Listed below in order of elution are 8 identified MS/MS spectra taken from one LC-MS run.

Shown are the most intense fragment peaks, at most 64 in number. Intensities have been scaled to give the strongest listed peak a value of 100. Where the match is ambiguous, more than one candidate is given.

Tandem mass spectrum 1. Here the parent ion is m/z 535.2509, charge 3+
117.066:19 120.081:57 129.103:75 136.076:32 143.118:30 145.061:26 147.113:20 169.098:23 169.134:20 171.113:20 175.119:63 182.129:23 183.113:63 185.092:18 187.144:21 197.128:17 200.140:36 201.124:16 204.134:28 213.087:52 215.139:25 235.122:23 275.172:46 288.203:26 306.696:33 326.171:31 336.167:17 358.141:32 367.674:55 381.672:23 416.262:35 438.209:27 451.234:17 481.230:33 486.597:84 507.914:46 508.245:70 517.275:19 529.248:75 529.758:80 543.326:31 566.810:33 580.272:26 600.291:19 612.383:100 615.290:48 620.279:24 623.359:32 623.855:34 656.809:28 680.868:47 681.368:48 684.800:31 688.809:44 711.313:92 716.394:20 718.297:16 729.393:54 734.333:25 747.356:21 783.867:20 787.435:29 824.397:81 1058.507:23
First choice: QVM[+15.9949]GNPHLMEFER 0.99
Mass error: +1.6 ppm; Matched intensity: 33%; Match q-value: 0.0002
Peak assignments: {"120.081": "imm(F)", "175.119": "y1", "200.140": "a2", "358.141": "b3-NH3", "381.672": "b7-H2O²⁺", "438.209": "b8-H2O²⁺", "451.234": "y3", "481.230": "y7²⁺", "529.248": "parent-H2O³⁺", "529.758": "y8²⁺", "580.272": "y4", "615.290": "y10²⁺", "656.809": "y11-CH4SO²⁺", "688.809": "y11²⁺", "711.313": "y5", "824.397": "y6", "1058.507": "y8"}

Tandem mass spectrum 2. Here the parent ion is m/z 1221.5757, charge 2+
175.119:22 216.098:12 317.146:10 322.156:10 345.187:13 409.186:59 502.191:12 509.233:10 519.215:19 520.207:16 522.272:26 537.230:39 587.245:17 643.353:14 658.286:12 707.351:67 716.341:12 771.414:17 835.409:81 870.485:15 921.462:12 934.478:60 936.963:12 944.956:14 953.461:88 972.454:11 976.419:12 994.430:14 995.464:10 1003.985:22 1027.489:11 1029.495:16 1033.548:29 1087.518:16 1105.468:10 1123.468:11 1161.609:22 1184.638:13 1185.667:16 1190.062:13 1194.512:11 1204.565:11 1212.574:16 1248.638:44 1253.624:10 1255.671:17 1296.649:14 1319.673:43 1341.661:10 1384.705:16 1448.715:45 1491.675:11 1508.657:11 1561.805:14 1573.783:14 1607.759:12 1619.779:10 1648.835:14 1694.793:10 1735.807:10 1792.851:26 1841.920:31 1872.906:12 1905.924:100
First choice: GYSQTPC[+57.0215]SLEASQVVQGQISM[+15.9949]R 0.99
Mass error: +2.2 ppm; Matched intensity: 80%; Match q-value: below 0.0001
Peak assignments: {"175.119": "y1", "216.098": "int. SQ", "317.146": "int. SQT", "322.156": "y2", "345.187": "y3-CH4SO", "409.186": "y3", "509.233": "a5", "519.215": "b5-H2O", "520.207": "b5-NH3", "522.272": "y4", "537.230": "b5", "587.245": "int. PC[+57.0215]SLE", "643.353": "y6-CH4SO", "658.286": "int. PC[+57.0215]SLEA", "707.351": "y6", "771.414": "y7-CH4SO", "835.409": "y7", "870.485": "y8-CH4SO", "921.462": "y17-CH4SO²⁺", "934.478": "y8", "944.956": "y17-NH3²⁺", "953.461": "y17²⁺", "976.419": "b9-H2O", "994.430": "b9", "995.464": "y18-NH3²⁺", "1003.985": "y18²⁺", "1033.548": "y9", "1105.468": "b10-H2O", "1123.468": "b10", "1161.609": "y10", "1184.638": "y11-CH4SO", "1194.512": "b11", "1212.574": "parent-H2O²⁺", "1248.638": "y11", "1255.671": "y12-CH4SO", "1319.673": "y12", "1448.715": "y13", "1508.657": "b14", "1561.805": "y14", "1648.835": "y15", "1735.807": "b16", "1841.920": "y17-CH4SO", "1905.924": "y17"}

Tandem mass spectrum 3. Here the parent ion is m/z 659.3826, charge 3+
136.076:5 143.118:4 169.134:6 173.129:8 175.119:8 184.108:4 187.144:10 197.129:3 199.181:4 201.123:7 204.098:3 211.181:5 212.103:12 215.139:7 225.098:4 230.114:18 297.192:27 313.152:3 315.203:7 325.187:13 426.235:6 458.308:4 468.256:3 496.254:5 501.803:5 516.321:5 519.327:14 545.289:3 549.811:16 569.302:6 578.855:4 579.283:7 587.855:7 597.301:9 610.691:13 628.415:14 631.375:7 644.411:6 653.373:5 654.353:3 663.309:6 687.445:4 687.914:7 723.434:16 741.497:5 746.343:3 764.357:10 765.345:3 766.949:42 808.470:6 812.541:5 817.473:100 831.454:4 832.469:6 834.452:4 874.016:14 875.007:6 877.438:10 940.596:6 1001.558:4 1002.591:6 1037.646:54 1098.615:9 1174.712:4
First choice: AGTITSALSHPGAALGLALVR 0.99
Mass error: +2.3 ppm; Matched intensity: 64%; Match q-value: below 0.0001
Peak assignments: {"173.129": "int. LS-CO", "175.119": "y1", "187.144": "int. TI-CO", "197.129": "int. TI-H2O", "201.123": "int. LS", "212.103": "b3-H2O", "215.139": "int. TI", "225.098": "int. SH", "230.114": "b3", "325.187": "b4-H2O", "426.235": "b5-H2O", "458.308": "y4", "519.327": "y11²⁺", "587.855": "y12²⁺", "628.415": "y6", "631.375": "y13²⁺", "653.373": "parent-H2O³⁺", "687.914": "y14²⁺", "723.434": "y15²⁺", "741.497": "y7", "766.949": "y16²⁺", "808.470": "y17-H2O²⁺", "812.541": "y8", "817.473": "y17²⁺", "874.016": "y18²⁺", "940.596": "y10", "1037.646": "y11", "1174.712": "y12"}

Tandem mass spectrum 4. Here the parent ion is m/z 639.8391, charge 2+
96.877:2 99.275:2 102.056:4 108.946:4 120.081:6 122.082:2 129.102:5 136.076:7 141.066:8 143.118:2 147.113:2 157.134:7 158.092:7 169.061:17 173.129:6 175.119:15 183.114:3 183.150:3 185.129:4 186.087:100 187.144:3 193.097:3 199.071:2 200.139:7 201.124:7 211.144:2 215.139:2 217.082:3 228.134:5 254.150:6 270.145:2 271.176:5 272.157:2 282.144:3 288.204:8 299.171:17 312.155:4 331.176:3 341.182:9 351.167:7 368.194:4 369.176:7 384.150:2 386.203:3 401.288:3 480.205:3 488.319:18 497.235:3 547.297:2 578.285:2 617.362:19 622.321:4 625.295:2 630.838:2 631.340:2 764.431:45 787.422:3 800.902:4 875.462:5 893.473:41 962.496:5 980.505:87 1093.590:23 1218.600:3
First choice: ANLSEFESLLR 0.99
Mass error: +1.6 ppm; Matched intensity: 81%; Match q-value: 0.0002
Peak assignments: {"102.056": "imm(E)", "120.081": "imm(F)", "158.092": "a2", "169.061": "b2-NH3", "173.129": "int. LS-CO", "175.119": "y1", "183.114": "int. LS-H2O", "186.087": "b2", "199.071": "int. SE-H2O", "200.139": "int. NL-CO", "201.124": "int. LS", "217.082": "int. SE", "228.134": "int. NL", "271.176": "a3", "282.144": "b3-NH3", "288.204": "y2", "299.171": "b3", "368.194": "b4-H2O", "369.176": "b4-NH3", "386.203": "b4", "401.288": "y3", "488.319": "y4", "497.235": "b5-H2O", "547.297": "y9²⁺", "617.362": "y5", "630.838": "parent-H2O²⁺", "631.340": "parent-H2O²⁺+i", "764.431": "y6", "875.462": "y7-H2O", "893.473": "y7", "962.496": "y8-H2O", "980.505": "y8", "1093.590": "y9"}

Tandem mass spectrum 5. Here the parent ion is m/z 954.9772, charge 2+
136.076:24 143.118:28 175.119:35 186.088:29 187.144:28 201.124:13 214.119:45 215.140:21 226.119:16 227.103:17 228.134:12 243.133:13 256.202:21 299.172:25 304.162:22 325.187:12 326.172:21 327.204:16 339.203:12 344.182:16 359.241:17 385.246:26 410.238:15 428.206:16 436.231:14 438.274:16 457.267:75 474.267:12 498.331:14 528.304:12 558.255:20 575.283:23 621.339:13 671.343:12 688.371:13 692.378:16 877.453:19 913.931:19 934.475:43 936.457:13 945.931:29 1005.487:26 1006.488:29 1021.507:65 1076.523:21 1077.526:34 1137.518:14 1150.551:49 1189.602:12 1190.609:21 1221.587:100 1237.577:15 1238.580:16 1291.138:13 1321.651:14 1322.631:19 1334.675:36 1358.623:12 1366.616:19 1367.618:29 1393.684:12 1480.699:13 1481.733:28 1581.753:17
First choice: ANLEFIAESGGQAFDLAR 0.99
Mass error: +1.1 ppm; Matched intensity: 38%; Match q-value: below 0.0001
Peak assignments: {"175.119": "y1", "186.088": "b2", "299.172": "b3", "359.241": "y3", "474.267": "y4", "558.255": "b5-NH3", "575.283": "b5", "621.339": "y5", "671.343": "b6-NH3", "688.371": "b6", "692.378": "y6", "877.453": "y8", "934.475": "y9", "1021.507": "y10", "1150.551": "y11", "1221.587": "y12", "1334.675": "y13", "1481.733": "y14"}

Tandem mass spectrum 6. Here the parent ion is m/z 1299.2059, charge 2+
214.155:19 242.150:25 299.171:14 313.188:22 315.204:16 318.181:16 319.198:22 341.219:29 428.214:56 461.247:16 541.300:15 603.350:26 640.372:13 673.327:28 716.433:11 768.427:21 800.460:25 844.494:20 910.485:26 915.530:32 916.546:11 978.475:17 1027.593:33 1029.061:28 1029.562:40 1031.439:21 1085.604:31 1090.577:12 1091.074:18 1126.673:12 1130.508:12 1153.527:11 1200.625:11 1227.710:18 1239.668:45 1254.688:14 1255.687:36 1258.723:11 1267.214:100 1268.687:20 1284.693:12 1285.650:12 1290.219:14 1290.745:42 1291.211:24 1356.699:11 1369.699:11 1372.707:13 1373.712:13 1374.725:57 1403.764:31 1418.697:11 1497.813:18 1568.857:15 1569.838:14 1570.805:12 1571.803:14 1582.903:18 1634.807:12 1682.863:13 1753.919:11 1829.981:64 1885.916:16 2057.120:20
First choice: VIQLGEQPETVYNVGGLGIDNILR 0.90
Mass error: +4.3 ppm; Matched intensity: 19%; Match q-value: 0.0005
Peak assignments: {"341.219": "b3", "640.372": "b6", "768.427": "b7", "800.460": "y7", "1027.593": "y10", "1126.673": "y11", "1290.219": "parent-H2O²⁺", "1403.764": "y13", "1570.805": "b14", "1571.803": "b14+i", "1829.981": "y17"}

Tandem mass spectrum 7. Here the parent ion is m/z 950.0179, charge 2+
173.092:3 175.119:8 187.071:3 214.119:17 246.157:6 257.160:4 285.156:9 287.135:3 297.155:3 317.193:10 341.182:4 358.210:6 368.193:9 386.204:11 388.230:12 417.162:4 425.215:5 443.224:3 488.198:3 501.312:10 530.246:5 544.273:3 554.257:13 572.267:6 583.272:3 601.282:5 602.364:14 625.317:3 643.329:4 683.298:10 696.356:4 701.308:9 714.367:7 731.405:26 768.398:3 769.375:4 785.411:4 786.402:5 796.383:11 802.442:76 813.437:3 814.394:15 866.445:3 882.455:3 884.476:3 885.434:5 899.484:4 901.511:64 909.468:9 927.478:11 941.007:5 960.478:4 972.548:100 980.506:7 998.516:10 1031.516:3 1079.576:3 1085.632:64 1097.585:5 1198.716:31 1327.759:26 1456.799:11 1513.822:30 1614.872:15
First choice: GGVATGEELLAVAETLAAAR 0.99
Mass error: +5.4 ppm; Matched intensity: 91%; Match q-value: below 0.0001
Peak assignments: {"173.092": "int. AT", "175.119": "y1", "187.071": "int. GE", "214.119": "b3", "246.157": "y2", "257.160": "a4", "285.156": "b4", "317.193": "y3", "358.210": "a5", "368.193": "b5-H2O", "386.204": "b5", "388.230": "y4", "417.162": "int. TGEE", "425.215": "b6-H2O", "443.224": "b6", "501.312": "y5", "544.273": "a7", "554.257": "b7-H2O", "572.267": "b7", "602.364": "y6", "683.298": "b8-H2O", "701.308": "b8", "731.405": "y7", "785.411": "y8-NH3", "786.402": "a9", "796.383": "b9-H2O", "802.442": "y8", "814.394": "b9", "884.476": "y9-NH3", "899.484": "a10", "901.511": "y9", "909.468": "b10-H2O", "927.478": "b10", "941.007": "parent-H2O²⁺", "972.548": "y10", "980.506": "b11-H2O", "998.516": "b11", "1079.576": "b12-H2O", "1085.632": "y11", "1097.585": "b12", "1198.716": "y12", "1327.759": "y13", "1456.799": "y14", "1513.822": "y15", "1614.872": "y16"}

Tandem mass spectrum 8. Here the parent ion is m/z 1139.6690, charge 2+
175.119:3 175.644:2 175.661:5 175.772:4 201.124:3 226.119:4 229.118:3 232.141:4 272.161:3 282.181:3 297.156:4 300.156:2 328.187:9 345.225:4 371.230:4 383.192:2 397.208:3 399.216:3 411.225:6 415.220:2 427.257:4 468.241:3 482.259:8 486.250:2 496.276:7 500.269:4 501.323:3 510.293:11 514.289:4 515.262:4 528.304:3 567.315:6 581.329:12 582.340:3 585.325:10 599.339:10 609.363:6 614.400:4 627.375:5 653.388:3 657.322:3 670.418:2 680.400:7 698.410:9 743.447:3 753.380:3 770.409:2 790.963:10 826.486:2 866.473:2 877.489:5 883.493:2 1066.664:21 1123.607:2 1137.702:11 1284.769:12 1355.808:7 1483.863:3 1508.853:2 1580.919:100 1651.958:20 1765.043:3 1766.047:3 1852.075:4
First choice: LDVVSLAPQAFAPLLELGVIGR 0.99
Mass error: +6.1 ppm; Matched intensity: 70%; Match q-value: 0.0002
Peak assignments: {"175.119": "y1", "201.124": "a2", "226.119": "int. PQ", "229.118": "b2", "232.141": "y2", "272.161": "int. SLA", "282.181": "int. LAP", "297.156": "int. APQ", "300.156": "int. ELG", "328.187": "b3", "345.225": "y3", "371.230": "int. VSLA", "427.257": "b4", "496.276": "b5-H2O", "514.289": "b5", "515.262": "int. PQAFA", "609.363": "b6-H2O", "614.400": "y6", "627.375": "b6", "670.418": "a7", "680.400": "b7-H2O", "698.410": "b7", "743.447": "y7", "790.963": "y15²⁺", "826.486": "y16²⁺", "1066.664": "y10", "1137.702": "y11", "1284.769": "y12", "1355.808": "y13", "1483.863": "y14", "1580.919": "y15", "1651.958": "y16", "1765.043": "y17", "1766.047": "y17+i", "1852.075": "y18"}

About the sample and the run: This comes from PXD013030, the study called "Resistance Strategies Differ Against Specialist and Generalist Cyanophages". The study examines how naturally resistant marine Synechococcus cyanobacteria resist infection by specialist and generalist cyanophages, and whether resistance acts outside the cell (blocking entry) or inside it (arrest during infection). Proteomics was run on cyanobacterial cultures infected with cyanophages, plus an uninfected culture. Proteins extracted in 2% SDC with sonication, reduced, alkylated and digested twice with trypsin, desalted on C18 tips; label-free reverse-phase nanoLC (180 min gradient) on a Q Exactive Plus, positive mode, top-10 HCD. Conditions of this sample: organism: Synechococcus; treatment: cyanophage infection. Enzymatic digestion was performed using trypsin. Fragmentation technique: HCD.